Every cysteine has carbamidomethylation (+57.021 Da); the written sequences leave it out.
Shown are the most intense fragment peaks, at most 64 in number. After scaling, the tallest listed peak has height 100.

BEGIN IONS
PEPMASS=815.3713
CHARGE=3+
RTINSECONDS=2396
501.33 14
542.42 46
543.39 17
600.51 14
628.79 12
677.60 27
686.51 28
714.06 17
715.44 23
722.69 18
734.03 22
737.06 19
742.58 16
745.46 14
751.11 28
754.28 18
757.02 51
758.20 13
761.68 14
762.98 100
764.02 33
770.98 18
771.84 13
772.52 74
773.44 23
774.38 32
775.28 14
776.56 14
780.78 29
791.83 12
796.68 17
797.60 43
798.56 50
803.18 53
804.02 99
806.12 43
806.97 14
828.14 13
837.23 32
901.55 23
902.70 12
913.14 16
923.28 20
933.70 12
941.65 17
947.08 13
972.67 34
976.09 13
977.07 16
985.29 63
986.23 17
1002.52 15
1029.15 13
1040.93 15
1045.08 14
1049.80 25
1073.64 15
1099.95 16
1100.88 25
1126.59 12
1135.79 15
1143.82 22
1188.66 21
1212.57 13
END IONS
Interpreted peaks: 501.33 -> y5, 600.51 -> y6 +V, 715.44 -> y7 +D, 772.52 -> y8 +G, 901.55 -> y9 +E, 1073.64 -> y11 +TA, 1188.66 -> y12 +D, 714.06 -> y14^2 +HT, 770.98 -> y15^2 +N, 913.14 -> y17^2 +FH, 941.65 -> y18^2 +G, 985.29 -> y19^2 +S, 1049.80 -> y20^2 +E, 1143.82 -> y22^2 +ST, 762.98 -> y22^3, 628.79 -> b12^2, 737.06 -> b14^2 +DT, 837.23 -> b16^2 +AE, 923.28 -> b18^2 +GD, 1029.15 -> b20^2 +VL, 1135.79 -> b23^2 +AAA, 686.51 -> b13^2 or b20^3, 734.03 -> y21^3 or b22^3, 972.67 -> y10 or b19^2, 1099.95 -> b22^2 or y21^2, 773.44 -> y8 13C, 902.70 -> y9 13C
Possible sequences:
1) SASTESGFHNHTDTAEGDVLAAAR: confident
Modifications: none
Chemical formula: C100H154N32O40
Calculated monoisotopic mass: 2443.1000 Da
Precursor mass error: -3.2 ppm
Matched intensity: 44%
Bond coverage: 17 of 23
Protein match: Amyloid-beta A4 precursor protein-binding family A member 1 (Apba1, B2RUJ5)
Order taken from the database: S1-A2, S3-T4, F8-H9, H11-T12

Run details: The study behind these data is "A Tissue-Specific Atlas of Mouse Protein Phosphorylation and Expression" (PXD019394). The biological source of the sample is Mus musculus. Conditions of this sample: run type: fraction series; material: brain; extract: whole proteome, in-gel tryptic digest; fraction: 4. The peptides come from proteins digested with trypsin. Acquisition details: instrument LTQ Orbitrap, fragmentation CID. Fragment tolerance: 0.5 m/z.